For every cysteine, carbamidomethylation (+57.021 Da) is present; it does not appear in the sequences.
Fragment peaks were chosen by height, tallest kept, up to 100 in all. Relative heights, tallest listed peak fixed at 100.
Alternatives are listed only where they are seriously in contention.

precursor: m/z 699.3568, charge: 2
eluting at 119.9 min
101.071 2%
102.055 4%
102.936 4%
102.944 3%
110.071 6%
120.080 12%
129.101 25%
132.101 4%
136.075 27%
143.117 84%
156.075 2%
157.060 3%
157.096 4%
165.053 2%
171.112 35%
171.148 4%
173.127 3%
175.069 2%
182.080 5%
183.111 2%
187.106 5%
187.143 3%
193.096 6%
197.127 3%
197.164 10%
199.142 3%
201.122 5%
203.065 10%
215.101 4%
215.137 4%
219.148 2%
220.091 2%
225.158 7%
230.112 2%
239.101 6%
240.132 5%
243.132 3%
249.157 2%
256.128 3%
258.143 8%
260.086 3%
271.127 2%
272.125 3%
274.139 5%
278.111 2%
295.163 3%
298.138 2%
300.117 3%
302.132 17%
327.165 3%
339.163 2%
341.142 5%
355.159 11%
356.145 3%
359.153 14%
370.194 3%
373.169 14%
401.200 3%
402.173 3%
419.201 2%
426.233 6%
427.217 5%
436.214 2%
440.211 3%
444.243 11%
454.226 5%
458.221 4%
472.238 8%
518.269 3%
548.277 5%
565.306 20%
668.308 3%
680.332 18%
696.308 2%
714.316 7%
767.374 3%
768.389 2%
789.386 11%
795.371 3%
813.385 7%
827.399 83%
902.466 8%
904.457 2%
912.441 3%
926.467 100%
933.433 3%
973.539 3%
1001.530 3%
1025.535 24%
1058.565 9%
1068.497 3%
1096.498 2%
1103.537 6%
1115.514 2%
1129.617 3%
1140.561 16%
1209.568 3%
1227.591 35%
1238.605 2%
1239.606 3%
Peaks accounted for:
m/z 132.10: y1
m/z 295.16: y2
m/z 565.31: y5
m/z 680.33: y6
m/z 827.40: y7
m/z 926.47: y8
m/z 1025.54: y9
m/z 1140.56: y10
m/z 1227.59: y11
m/z 171.11: b2
m/z 258.14: b3
m/z 373.17: b4
m/z 472.24: b5
m/z 1103.54: b11
m/z 548.28: y5-NH3
m/z 240.13: b3-H2O
m/z 355.16: b4-H2O
m/z 454.23: b5-H2O
m/z 143.12: a2
m/z 444.24: a5
m/z 171.15: internal VV-CO
m/z 173.13: internal IS-CO
m/z 175.07: internal SD-CO
m/z 183.11: internal IS-H2O
m/z 187.11: internal DV-CO
m/z 199.14: internal VV
m/z 201.12: internal IS
m/z 203.07: internal SD
m/z 215.10: internal DV
m/z 278.11: internal GGY
m/z 302.13: internal SDV
m/z 401.20: internal SDVV
m/z 419.20: internal FDR
m/z 518.27: internal VFDR
m/z 120.08: imm F
m/z 136.08: imm Y
Interpretation: GISDVVFDRGGYL (confidence 99%)
Chemical formula: C63H96N16O20
Precursor mass error: +0.3 ppm
Explained intensity: 69%
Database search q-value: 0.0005
Protein: Large ribosomal subunit protein uL18 (rplR, P46899)
Measured neutral mass: 1396.699 Da
Stretches of unproven order: G1-I2, R9-G11

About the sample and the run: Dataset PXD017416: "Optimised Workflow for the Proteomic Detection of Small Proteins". Organism of origin: Bacillus subtilis subsp. subtilis str. 168. Sample details: strain: 168 trp+; material: cells (intracellular proteins); extract: Lys-C digest; method: Q Exactive, HCD. Which fragmentation method? HCD.